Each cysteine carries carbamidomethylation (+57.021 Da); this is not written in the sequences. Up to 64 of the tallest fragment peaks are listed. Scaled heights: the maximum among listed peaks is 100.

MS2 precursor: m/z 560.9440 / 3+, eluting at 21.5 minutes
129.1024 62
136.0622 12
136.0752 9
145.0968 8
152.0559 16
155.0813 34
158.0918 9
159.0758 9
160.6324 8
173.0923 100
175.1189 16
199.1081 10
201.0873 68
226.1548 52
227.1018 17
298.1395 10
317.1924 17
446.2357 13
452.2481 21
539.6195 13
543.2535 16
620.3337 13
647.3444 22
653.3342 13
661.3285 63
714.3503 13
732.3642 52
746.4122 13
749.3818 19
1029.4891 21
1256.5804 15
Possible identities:
- AEPKPEPAEATNEAAR [0.99]
Calculated monoisotopic mass: 1679.8115 Da | Share of listed intensity explained: 68% | Bonds covered: 9 of 15 | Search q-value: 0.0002 | From protein: TFIIS-type domain-containing protein (PANT1444_LOCUS21073, A0A7S0NFZ8) | Neutral mass: 1679.810 Da | Residues whose order the peaks leave open: A1-E2, K4-E6, A8-E9, T11-N12
Assignments: 175.1189 -> y1 | 317.1924 -> y3 | 446.2357 -> y4 | 661.3285 -> y6 | 732.3642 -> y7 | 1029.4891 -> y10 | 201.0873 -> b2 | 298.1395 -> b3 | 749.3818 -> b7 | 158.0918 -> y1-17 | 543.2535 -> y5-17 | 714.3503 -> y7-18 | 173.0923 -> a2 | 199.1081 -> internal EP-28 | 226.1548 -> internal PK | 227.1018 -> internal EP | 452.2481 -> internal EPKP

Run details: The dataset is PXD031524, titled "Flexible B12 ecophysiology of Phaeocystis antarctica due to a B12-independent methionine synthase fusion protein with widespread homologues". Sample species: Phaeocystis antarctica. Digestion enzyme: trypsin. Mass spectrometer used: Q Exactive.